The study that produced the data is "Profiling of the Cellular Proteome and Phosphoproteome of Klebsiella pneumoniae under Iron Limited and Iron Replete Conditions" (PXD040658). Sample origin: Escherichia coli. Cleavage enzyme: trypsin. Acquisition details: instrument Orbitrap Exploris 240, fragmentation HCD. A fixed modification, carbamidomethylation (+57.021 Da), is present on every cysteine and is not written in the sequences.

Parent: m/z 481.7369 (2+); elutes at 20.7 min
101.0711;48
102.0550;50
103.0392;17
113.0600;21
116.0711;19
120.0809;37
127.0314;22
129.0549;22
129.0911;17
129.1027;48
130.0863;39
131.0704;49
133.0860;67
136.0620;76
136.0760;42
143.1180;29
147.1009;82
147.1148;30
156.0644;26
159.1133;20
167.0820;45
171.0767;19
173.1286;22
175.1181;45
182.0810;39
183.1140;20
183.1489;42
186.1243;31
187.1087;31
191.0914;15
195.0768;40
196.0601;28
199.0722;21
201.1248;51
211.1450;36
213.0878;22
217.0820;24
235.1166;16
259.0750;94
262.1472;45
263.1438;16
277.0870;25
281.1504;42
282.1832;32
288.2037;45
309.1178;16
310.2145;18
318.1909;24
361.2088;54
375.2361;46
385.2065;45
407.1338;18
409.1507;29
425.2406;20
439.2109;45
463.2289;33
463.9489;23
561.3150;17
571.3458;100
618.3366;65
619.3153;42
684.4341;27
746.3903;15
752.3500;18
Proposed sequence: ESQGWLSR
Estimated confidence: 0.90
Mods: none
Formula: C41H63N13O14
Calculated monoisotopic mass: 961.4617 Da
Mass error: -2.6 ppm
Explained intensity: 17%
Backbone bonds with an ion: 6 of 7
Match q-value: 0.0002
Neutral mass: 961.459 Da
Residues whose order the peaks leave open: E1-S2
Fragment assignments: Q immonium (101.07); a1 (102.06); y1 (175.12); b2-H2O (199.07); b2 (217.08); y2 (262.15); y3 (375.24); y4 (561.32); y5 (618.34); y6 (746.39)